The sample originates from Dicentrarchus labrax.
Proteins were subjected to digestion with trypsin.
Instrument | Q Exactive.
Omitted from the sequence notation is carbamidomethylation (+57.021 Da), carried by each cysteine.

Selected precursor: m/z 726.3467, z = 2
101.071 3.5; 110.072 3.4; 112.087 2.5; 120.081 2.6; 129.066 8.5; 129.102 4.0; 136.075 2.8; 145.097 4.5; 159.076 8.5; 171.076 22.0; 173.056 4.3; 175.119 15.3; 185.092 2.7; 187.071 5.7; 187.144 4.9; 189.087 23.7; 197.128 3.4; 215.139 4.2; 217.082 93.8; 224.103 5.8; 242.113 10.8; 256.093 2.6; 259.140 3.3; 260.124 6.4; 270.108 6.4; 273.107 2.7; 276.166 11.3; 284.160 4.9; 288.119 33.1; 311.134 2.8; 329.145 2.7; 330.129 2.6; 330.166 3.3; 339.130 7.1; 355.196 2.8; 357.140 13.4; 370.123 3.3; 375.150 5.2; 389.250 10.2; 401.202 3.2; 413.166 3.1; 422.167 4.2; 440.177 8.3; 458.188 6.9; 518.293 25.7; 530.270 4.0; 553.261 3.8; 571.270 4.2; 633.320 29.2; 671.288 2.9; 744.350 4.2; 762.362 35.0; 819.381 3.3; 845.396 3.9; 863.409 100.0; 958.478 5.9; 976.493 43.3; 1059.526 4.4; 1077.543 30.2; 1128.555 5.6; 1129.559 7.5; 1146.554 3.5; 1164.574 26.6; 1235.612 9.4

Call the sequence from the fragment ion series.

The precursor has m/z 726.3467 and charge 2+, which gives a neutral mass of 1450.679 Da.

y-ion series, C-terminus onward, starting at 19.018 (water plus a proton):
y1 175.119: +156.101 = R
y2 276.166: +101.047 = T
y3 389.250: +113.084 = L/I
y4 518.293: +129.043 = E
y5 633.320: +115.027 = D
y6 762.362: +129.042 = E
y7 863.409: +101.047 = T
y8 976.493: +113.084 = L/I
y9 1077.543: +101.050 = T
y10 1164.574: +87.031 = S
y11 1235.612: +71.038 = A
Going from the last y ion to the whole peptide (MH+): 216.07 = a gap that fits D + T, or E + S (order open)

b ladder, read from the N-terminal end, beginning with a proton (1.007):
b2 217.082: +216.075 = a gap that fits D + T, or E + S (order open)
b3 288.119: +71.037 = A
b4 375.150: +87.031 = S

Combined: <gap 216.075>ASTLTEDELTR. These steps give only the mass of each gap. Read L as L or I.

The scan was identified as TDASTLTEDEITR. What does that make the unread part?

216.075 = TD (calculated 216.075)
The peptide's calculated mass is 1450.679 Da.

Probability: 99%
Peak assignments: 112.087 [imm. R-NH3], 159.076 [internal AS], 175.119 [y1], 187.071 [internal DA], 187.144 [internal TL-CO], 189.087 [a2], 197.128 [internal TL-H2O], 215.139 [internal TL], 217.082 [b2], 259.140 [y2-NH3], 260.124 [a3], 270.108 [b3-H2O], 276.166 [y2], 288.119 [b3], 357.140 [b4-H2O], 375.150 [b4], 389.250 [y3], 458.188 [b5-H2O], 518.293 [y4], 530.270 [y9-H2O++], 571.270 [b6-H2O], 633.320 [y5], 744.350 [y6-H2O], 762.362 [y6], 845.396 [y7-H2O], 863.409 [y7], 958.478 [y8-H2O], 976.493 [y8], 1059.526 [y9-H2O], 1077.543 [y9], 1146.554 [y10-H2O], 1164.574 [y10], 1235.612 [y11]